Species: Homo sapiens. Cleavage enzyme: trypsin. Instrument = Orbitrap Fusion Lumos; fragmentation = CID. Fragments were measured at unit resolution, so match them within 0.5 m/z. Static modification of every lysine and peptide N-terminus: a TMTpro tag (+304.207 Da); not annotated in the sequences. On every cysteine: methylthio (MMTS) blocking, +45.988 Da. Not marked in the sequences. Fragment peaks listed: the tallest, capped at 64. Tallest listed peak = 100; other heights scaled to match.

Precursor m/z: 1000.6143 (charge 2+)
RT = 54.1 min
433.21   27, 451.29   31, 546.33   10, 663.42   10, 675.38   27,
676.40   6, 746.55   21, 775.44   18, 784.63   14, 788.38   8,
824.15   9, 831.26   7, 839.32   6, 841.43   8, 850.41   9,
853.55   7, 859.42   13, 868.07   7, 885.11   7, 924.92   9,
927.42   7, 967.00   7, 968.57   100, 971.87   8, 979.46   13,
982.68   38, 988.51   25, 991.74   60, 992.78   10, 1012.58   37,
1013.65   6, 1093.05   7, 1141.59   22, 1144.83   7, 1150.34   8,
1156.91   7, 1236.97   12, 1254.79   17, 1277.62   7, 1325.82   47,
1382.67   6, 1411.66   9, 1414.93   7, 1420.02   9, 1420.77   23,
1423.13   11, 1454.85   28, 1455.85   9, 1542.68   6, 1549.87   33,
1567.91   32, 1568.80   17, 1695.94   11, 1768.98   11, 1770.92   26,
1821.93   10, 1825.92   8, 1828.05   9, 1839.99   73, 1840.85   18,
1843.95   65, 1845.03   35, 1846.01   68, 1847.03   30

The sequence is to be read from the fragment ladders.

With m/z 1000.6143 and charge 2+, the precursor has a neutral mass of 1999.214 Da.

Series: y; read from: C-terminus; start: water plus a proton (19.018):
y1 451.29: +432.27 = K(+304.21)
y3 1012.58: +561.29 = maybe E + K(+304.21); order not shown
y4 1141.59: +129.01 = E
y5 1254.79: +113.20 = L/I
y6 1325.82: +71.03 = A
y7 1454.85: +129.03 = E
y8 1567.91: +113.06 = L/I
From the final y ion to the full peptide (MH+): 432.31 = Q with the terminal +304.21

b series read N-terminus first; origin at a proton (1.007):
b1 433.21: +432.20 = Q with the terminal +304.21
b2 546.33: +113.12 = L/I
b3 675.38: +129.05 = E
b4 746.55: +71.17 = A
b5 859.42: +112.87 = L/I
b6 988.51: +129.09 = E
b7 1420.77: +432.26 = K(+304.21)
b8 1549.87: +129.10 = E
Gap between the last b ion and the whole peptide (MH+, less water): 432.34 = K(+304.21)

With a calculated mass of 1999.214 Da, QLEALEKEK is the matched peptide. The ladders do not distinguish L from I.

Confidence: secure
Peak labels: {"991.74": "prec-H2O++", "1325.82": "y(6)", "1012.58": "y(3)", "1549.87": "b(8)", "1567.91": "y(8)", "451.29": "y(1)", "1454.85": "y(7)", "433.21": "b(1)", "675.38": "b(3)", "988.51": "b(6)", "1420.77": "b(7)", "1141.59": "y(4)", "746.55": "b(4)", "775.44": "b(8)++ or y(8)-H2O++", "1568.80": "y(8) 13C", "1254.79": "y(5)", "784.63": "y(8)++", "859.42": "b(5)", "546.33": "b(2)", "663.42": "y(6)++", "1455.85": "y(7) 13C", "841.43": "b(5)-H2O", "1013.65": "y(3) 13C", "676.40": "b(3) 13C"}